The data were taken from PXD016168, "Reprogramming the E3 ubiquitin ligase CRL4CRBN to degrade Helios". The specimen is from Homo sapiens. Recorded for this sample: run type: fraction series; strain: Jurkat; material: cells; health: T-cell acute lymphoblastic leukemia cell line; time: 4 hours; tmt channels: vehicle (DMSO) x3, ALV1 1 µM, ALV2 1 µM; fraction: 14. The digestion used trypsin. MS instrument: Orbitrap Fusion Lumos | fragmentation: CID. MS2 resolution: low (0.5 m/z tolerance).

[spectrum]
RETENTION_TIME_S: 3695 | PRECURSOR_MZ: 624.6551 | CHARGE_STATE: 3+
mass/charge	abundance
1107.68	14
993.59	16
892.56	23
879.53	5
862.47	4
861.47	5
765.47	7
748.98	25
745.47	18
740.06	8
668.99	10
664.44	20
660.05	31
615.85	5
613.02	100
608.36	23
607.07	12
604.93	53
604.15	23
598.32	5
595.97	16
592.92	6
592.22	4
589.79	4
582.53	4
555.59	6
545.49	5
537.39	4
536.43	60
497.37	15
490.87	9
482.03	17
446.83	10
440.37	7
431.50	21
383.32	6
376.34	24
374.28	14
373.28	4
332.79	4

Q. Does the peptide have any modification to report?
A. Modified: yes (a TMT 6/10/11-plex tag on the N-terminus, carbamidomethylation on C3, carbamidomethylation on C10 and a TMT 6/10/11-plex tag on K11).

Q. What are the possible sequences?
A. [TMT6plex]-NQC[Carbamidomethyl]LFTNTQC[Carbamidomethyl]K[TMT6plex]
Certainty: 99%
Competing matches: -

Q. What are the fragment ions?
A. 332.79 -> y3(2+); 373.28 -> b4(2+); 376.34 -> y1; 383.32 -> y4(2+); 431.50 -> y5-H2O(2+); 440.37 -> y5(2+); 446.83 -> b5(2+); 482.03 -> y6-H2O(2+); 490.87 -> y6(2+); 497.37 -> b6(2+); 536.43 -> y2; 537.39 -> y2+i; 545.49 -> b7-H2O(2+); 595.97 -> b8-H2O(2+); 604.93 -> b8(2+); 660.05 -> b9-H2O(2+); 664.44 -> y3; 668.99 -> b9(2+); 740.06 -> b10-H2O(2+); 745.47 -> b4; 748.98 -> b10(2+); 765.47 -> y4; 861.47 -> y5-H2O; 879.53 -> y5; 892.56 -> b5; 993.59 -> b6; 1107.68 -> b7